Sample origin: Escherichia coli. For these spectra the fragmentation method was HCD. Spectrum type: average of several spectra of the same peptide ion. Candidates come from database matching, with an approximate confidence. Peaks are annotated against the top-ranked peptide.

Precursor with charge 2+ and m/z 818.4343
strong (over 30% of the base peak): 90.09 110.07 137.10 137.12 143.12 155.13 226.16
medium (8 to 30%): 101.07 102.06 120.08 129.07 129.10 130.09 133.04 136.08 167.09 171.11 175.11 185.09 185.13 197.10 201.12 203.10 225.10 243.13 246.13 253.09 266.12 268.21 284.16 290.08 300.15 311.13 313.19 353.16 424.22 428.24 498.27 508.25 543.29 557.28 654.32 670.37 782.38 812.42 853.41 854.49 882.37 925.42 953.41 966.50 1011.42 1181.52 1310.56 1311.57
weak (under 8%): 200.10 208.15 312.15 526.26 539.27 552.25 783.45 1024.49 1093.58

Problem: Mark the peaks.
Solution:
155.13	y1+ +K(+8)
268.21	y2+ +L
428.24	y3+ +C(cam)
557.28	y4+ +E
670.37	y5+ +L
783.45	y6+ +L
854.49	y7+ +A
203.10	b2+ +TT
526.26	b5+ +VSH
654.32	b6+ +Q
782.38	b7+ +Q
853.41	b8+ +A
966.50	b9+ +L
137.12	y1-H2O+
539.27	y4-H2O+
1093.58	y9-NH3+
185.09	b2-H2O+
284.16	b3-H2O+
508.25	b5-H2O+
175.11	a2+
498.27	a5+
313.19	int QAL
353.16	int SHQ
101.07	imm Q
102.06	imm E
110.07	imm H
133.04	imm C(cam)

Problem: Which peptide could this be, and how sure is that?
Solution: TTVSHQQALLEC(cam)LK(+8) (prob. 99%)